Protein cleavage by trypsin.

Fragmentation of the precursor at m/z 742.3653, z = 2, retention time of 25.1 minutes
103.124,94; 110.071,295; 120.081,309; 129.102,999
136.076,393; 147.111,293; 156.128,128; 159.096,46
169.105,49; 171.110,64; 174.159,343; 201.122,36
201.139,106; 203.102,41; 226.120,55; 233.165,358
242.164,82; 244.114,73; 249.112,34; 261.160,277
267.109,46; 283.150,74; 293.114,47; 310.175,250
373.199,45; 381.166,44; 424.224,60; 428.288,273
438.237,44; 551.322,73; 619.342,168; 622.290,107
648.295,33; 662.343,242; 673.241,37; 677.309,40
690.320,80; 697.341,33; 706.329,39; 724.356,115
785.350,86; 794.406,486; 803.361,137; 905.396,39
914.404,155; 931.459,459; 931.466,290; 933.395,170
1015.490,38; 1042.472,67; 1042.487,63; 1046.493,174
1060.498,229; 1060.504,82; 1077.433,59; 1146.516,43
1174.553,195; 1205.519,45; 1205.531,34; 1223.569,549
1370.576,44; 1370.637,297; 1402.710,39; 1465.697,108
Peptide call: IFYEHGGELQYK (confidence 99%)
Modified residues: none
Formula: C70H98N16O20
Explained intensity: 62%
Cleavages seen: 9 of 11
Measured neutral mass: 1482.716 Da
Termini: one end was not made by the enzyme
Stretches of unproven order: G6-E8
Labelled peaks: y1 147.111, y2 310.175, y3 438.237, y4 551.322, y7 794.406, y8 931.466, y9 1060.504, y10 1223.569, y11 1370.637, b2 261.160, b3 424.224, b5 690.320, b8 933.395, b9 1046.493, b10 1174.553, y1-H2O 129.102, y5-H2O 662.343, y9-H2O 1042.487, y11-NH3++ 677.309, a2 233.165, EH internal 267.109, YE internal 293.114, immonium H 110.071, immonium F 120.081, immonium Y 136.076